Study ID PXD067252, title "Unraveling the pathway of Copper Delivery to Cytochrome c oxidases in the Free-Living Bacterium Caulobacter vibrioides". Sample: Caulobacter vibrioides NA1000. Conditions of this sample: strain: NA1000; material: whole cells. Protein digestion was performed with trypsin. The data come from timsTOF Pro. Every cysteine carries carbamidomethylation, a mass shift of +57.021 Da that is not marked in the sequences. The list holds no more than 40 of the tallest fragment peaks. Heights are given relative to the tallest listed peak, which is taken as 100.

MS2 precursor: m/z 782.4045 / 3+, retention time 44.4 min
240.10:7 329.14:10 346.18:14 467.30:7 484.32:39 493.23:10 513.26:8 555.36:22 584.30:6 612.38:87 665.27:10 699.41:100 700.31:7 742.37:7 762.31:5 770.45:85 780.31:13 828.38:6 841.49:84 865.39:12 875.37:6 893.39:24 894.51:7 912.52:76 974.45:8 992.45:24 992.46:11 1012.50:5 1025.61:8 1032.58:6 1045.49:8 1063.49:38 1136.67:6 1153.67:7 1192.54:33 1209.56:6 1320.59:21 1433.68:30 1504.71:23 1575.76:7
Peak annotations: 484.32 y4; 555.36 y5; 612.38 y6; 699.41 y7; 770.45 y8; 841.49 y9; 912.52 y10; 1025.61 y11; 1153.67 y12; 493.23 b4; 665.27 b6; 780.31 b7; 893.39 b8; 992.45 b9; 1063.49 b10; 1192.54 b11; 1320.59 b12; 1433.68 b13; 1504.71 b14; 1575.76 b15; 467.30 y4-NH3; 894.51 y10-H2O; 346.18 b3-H2O; 875.37 b8-H2O; 974.45 b9-H2O; 1045.49 b10-H2O; 865.39 a8; 329.14 internal AEQ
First choice: YSLEGDDIVAEQIAAASGAPLVR 99%
Formula: C102H165N27O36
Theoretical neutral mass: 2344.1911 Da
Precursor mass error: +0.3 ppm
Bond coverage: 15 of 22
Protein match: Porphyromonas-type peptidyl-arginine deiminase (CCNA_00211, A0A0H3C5E1)
Protein positions: 114-136
Precursor neutral mass: 2344.192 Da